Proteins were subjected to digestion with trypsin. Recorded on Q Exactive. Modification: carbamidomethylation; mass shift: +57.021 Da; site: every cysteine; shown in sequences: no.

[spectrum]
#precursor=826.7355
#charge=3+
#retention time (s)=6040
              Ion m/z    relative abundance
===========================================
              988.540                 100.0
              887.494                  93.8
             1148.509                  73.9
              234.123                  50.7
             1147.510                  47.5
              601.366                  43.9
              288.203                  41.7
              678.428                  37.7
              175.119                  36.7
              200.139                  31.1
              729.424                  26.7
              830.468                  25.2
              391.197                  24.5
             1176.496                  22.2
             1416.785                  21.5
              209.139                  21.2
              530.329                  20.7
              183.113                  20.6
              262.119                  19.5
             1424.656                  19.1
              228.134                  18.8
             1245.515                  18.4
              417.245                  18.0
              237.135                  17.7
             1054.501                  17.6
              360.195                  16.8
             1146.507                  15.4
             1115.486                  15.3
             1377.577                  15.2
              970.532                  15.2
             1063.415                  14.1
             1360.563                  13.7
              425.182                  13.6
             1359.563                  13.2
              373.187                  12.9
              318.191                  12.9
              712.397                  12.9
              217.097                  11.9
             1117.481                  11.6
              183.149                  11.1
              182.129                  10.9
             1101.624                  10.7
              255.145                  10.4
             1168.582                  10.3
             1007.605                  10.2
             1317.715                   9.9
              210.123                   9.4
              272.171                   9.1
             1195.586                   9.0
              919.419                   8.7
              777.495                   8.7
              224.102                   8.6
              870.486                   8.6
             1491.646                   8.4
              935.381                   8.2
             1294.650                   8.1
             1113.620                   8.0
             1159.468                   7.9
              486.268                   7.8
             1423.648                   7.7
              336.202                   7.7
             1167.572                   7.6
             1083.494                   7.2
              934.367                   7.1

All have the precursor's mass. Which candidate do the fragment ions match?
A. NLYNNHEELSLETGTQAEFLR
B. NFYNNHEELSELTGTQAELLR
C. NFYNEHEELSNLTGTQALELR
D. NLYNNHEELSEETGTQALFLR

Chosen: C (NFYNEHEELSNLTGTQALELR).

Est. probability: 0.99
Assigned peaks: 988.540 -> y9 | 887.494 -> y8 | 234.123 -> a2 | 601.366 -> y5 | 288.203 -> y2 | 175.119 -> y1 | 200.139 -> internal-NL-CO | 729.424 -> y6 | 830.468 -> y7 | 1176.496 -> b9 | 530.329 -> y4 | 262.119 -> b2 | 228.134 -> internal-NL | 1245.515 -> b10-H2O | 417.245 -> y3 | 1377.577 -> b11 | 970.532 -> y9-H2O | 1063.415 -> b8 | 1360.563 -> b11-H2O isotope | 425.182 -> b3 | 1359.563 -> b11-H2O | 712.397 -> y6-NH3 | 1101.624 -> y10 | 1159.468 -> b9-NH3 | 934.367 -> b7